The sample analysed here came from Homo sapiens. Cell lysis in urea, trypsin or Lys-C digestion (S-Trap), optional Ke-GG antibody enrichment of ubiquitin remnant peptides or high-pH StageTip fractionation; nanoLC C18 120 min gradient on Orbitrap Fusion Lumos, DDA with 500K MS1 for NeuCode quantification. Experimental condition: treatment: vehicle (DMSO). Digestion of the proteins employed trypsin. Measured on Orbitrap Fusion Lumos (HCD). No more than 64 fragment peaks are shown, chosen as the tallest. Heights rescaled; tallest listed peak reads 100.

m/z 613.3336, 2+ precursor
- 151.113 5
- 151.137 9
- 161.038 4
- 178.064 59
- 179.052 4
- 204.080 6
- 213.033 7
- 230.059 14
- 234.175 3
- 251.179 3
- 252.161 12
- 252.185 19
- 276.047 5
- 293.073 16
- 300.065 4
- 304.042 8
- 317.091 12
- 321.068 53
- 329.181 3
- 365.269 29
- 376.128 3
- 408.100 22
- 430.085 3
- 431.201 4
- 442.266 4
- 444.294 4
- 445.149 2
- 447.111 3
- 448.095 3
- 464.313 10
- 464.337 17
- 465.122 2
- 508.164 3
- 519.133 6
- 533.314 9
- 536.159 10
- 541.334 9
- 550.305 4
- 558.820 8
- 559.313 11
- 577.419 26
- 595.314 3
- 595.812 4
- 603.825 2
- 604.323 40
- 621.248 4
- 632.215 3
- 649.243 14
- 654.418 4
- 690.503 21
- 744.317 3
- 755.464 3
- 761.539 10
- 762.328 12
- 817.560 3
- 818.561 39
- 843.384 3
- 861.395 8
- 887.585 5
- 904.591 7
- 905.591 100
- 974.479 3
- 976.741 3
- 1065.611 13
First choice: C[Carbamidomethyl]C[Carbamidomethyl]SGAIIVLTK[Label:2H(4)]
Probability: 99%
Other candidates: none
Formula: C51H88[2H]4N14O16S2; Theoretical neutral mass: 1224.6508 Da; Share of listed intensity explained: 66%; Cleavages seen: 10 of 10; Protein: Pyruvate kinase PKM (PKM, P14618); Protein's organism: Homo sapiens; Neutral mass: 1224.653 Da; Stretches of unproven order: none
Peak identities: 151.137 is y(1)+ | 234.175 is y(2)-H2O+ | 252.185 is y(2)+ | 293.073 is a(2)+ | 321.068 is b(2)+ | 329.181 is SGAI internal | 365.269 is y(3)+ | 376.128 is C[Carbamidomethyl]SGA internal | 408.100 is b(3)+ | 444.294 is y(9)-H2O++ | 447.111 is b(4)-H2O+ | 464.337 is y(4)+ | 465.122 is b(4)+ | 508.164 is a(5)+ | 533.314 is y(10)++ | 536.159 is b(5)+ | 577.419 is y(5)+ | 604.323 is p-H2O++ | 621.248 is a(6)+ | 649.243 is b(6)+ | 690.503 is y(6)+ | 744.317 is b(7)-H2O+ | 761.539 is y(7)+ | 762.328 is b(7)+ | 818.561 is y(8)+ | 843.384 is b(8)-H2O+ | 861.395 is b(8)+ | 887.585 is y(9)-H2O+ | 905.591 is y(9)+ | 974.479 is b(9)+